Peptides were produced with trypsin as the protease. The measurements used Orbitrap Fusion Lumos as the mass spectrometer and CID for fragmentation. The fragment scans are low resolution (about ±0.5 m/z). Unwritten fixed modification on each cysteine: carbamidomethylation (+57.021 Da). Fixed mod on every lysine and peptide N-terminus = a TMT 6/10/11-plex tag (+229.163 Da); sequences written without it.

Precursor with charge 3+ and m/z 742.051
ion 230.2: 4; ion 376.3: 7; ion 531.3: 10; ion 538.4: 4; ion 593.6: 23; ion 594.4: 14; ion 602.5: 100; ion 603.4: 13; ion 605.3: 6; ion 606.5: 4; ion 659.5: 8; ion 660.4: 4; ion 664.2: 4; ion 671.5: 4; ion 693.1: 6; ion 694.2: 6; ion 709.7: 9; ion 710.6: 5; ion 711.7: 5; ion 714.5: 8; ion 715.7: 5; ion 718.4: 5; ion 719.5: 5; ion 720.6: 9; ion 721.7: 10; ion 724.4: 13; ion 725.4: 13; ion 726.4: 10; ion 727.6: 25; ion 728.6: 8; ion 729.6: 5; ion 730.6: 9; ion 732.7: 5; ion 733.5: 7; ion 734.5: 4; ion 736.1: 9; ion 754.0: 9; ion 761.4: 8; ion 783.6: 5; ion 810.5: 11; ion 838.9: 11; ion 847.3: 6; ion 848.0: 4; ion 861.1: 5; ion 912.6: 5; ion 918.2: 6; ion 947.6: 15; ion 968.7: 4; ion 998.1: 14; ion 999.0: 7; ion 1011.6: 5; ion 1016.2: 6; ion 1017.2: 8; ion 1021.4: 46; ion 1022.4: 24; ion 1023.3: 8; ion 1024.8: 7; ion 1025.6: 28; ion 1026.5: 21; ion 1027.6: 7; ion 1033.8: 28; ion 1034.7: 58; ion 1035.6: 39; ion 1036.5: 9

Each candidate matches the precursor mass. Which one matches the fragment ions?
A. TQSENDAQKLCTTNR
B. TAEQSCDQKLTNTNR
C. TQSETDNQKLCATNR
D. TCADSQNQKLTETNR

TAEQSCDQKLTNTNR (B). Series b and y, matched ions: 7 for A, 16 for B, 6 for C and 6 for D.

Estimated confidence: 0.99
Peak identities:
531.3: b3
538.4: y7 2+
602.5: y8 2+
605.3: y5
659.5: b4
660.4: b4 isotope
718.4: y6
736.1: parent-H2O 3+
754.0: b9 2+
783.6: y11 2+
810.5: b10 2+
861.1: b11 2+
918.2: b12 2+
947.6: y14 2+
968.7: b13 2+
1021.4: b7
1022.4: b7 isotope
1025.6: b14 2+